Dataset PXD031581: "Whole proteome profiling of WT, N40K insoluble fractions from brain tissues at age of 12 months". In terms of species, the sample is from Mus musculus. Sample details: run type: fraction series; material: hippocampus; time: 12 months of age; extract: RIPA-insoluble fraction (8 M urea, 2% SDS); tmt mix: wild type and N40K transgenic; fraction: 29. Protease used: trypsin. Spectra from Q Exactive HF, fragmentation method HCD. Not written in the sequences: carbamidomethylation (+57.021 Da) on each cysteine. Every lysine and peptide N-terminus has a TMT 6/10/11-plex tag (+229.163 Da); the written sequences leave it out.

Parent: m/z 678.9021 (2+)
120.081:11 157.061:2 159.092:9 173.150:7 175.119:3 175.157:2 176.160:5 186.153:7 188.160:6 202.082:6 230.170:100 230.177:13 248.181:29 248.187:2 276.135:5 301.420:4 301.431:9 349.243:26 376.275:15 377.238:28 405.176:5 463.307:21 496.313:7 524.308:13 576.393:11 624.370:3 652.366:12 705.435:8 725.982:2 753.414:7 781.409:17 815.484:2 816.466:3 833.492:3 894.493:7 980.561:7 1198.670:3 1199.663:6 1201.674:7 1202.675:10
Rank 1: FFQELSK
P(correct): 99%
Other candidates: -
Modifications: only the fixed ones
Formula: C59[13C]8H103N11[15N]2O16
Calculated monoisotopic mass: 1355.7855 Da
Precursor mass error: +3.1 ppm
Intensity explained: 70%
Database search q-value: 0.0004
Source protein: N-terminal kinase-like protein (Scyl1, Q9EQC5)
Protein positions: 293-299
Taxon: Mus musculus
Peak annotations: 230.17 -> whole tag | 377.24 -> b1 | 349.24 -> a1 | 463.31 -> y2 | 781.41 -> b4 | 376.28 -> y1 | 524.31 -> b2 | 652.37 -> b3 | 120.08 -> imm F | 576.39 -> y3 | 705.44 -> y4 | 894.49 -> b5 | 753.41 -> a4 | 980.56 -> y6 | 496.31 -> a2 | 276.14 -> internal-FQ | 405.18 -> internal-FQE | 624.37 -> a3 | 816.47 -> y5-NH3 | 833.49 -> y5 | 815.48 -> y5-H2O